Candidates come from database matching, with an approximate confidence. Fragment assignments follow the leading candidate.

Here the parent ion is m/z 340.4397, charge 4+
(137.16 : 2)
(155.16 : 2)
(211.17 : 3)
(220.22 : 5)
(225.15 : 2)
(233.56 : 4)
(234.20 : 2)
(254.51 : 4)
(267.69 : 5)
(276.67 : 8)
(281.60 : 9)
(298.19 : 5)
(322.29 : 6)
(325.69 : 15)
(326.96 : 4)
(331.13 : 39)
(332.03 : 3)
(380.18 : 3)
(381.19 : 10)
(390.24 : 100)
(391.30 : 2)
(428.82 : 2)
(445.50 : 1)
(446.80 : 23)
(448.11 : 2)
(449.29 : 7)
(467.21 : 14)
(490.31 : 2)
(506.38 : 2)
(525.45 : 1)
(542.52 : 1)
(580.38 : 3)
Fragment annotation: 325.69 y5++, 390.24 y6++, 446.80 y7++, 380.18 b3, 467.21 b4, 580.38 b5, 448.11 b8++, 381.19 y6-H2O++, 449.29 b4-H2O, 281.60 b5-H2O++
Candidate sequences:
  K[+8.0142]NESLEDALR[+10.0083]R[+10.0083] (secure)
Mods: a heavy SILAC label on K1, a heavy SILAC label on R10 and a heavy SILAC label on R11; Chemical formula: C36[13C]18H95N9[15N]10O20; Precursor mass error: -0.8 ppm; Explained intensity: 64%; Cleavages seen: 5 of 10; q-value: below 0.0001; Protein match: Small ribosomal subunit protein bS21 (rpsU, A6QHB8); Position in protein: 8-18; Taxon: Staphylococcus aureus; Observed mass: 1357.730 Da; Stretches of unproven order: K1-E3, D7-A8, L9-R11

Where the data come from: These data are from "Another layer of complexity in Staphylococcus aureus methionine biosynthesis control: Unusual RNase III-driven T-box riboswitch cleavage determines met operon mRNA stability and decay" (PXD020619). This sample is of Staphylococcus aureus subsp. aureus str. Newman origin. Enzyme used for proteolysis: trypsin. Fragments were measured at unit resolution, so match them within 0.5 m/z.